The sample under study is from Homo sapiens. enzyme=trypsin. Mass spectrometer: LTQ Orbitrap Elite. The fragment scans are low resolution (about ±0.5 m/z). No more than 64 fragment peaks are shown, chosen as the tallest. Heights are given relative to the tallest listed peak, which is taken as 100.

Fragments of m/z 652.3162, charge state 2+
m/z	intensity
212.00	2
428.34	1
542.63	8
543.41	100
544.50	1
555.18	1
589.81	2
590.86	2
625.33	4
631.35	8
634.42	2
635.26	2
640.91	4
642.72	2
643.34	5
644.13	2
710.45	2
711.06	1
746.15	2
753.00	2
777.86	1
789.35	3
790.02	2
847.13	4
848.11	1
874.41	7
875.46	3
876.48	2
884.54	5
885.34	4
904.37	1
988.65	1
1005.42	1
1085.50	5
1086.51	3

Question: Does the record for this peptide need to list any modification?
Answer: Reportable modification: yes; a SILAC label on K11.

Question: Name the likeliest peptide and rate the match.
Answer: AFPNPYADYNK(+4)
How sure: 98%
Other candidates: none

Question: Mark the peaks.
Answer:
- 543.41: y4 or y9^2+
- 643.34: precursor-H2O^2+
- 874.41: y7
- 875.46: y7 isotope
- 1085.50: y9
- 1086.51: y9 isotope